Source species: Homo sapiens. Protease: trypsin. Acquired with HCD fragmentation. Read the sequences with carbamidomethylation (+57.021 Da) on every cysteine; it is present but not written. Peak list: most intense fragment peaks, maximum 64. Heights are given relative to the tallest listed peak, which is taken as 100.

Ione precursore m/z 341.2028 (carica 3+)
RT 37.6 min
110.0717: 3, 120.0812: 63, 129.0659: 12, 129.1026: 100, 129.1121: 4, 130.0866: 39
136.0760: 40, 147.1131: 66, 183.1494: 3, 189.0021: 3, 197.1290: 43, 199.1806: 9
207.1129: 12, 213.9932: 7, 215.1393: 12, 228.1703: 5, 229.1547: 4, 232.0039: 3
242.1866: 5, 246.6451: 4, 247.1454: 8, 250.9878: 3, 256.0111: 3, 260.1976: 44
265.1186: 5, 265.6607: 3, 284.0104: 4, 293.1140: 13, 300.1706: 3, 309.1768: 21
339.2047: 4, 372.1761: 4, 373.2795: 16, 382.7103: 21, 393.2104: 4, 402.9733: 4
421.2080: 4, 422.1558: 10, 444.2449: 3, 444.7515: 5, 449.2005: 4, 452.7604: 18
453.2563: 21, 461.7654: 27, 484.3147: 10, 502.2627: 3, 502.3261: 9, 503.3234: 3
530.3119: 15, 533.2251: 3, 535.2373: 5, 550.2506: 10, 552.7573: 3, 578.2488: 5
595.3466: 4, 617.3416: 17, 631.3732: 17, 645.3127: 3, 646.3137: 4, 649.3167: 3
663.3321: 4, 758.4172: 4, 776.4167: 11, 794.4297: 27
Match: VKYEELLK
Estimated probability: 99%
Precursor error: +1.0 ppm | Share of listed intensity explained: 60% | Bond coverage: 7 of 7 | Order not shown by the fragments: none
Fragment ions: y1-H2O 129.1026, y1-NH3 130.0866, immonium Y 136.0760, y1 147.1131, b2 228.1703, y2-H2O 242.1866, y2 260.1976, int(YE-CO) 265.1186, int(YE) 293.1140, int(EEL) 372.1761, y3 373.2795, int(KYE) 421.2080, int(YEE) 422.1558, y7-H2O++ 452.7604, y7-NH3++ 453.2563, y7++ 461.7654, y4-H2O 484.3147, b4-H2O 502.2627, y4 502.3261, int(YEEL) 535.2373, int(KYEE) 550.2506, y5 631.3732, b5 649.3167, y6-H2O 776.4167, y6 794.4297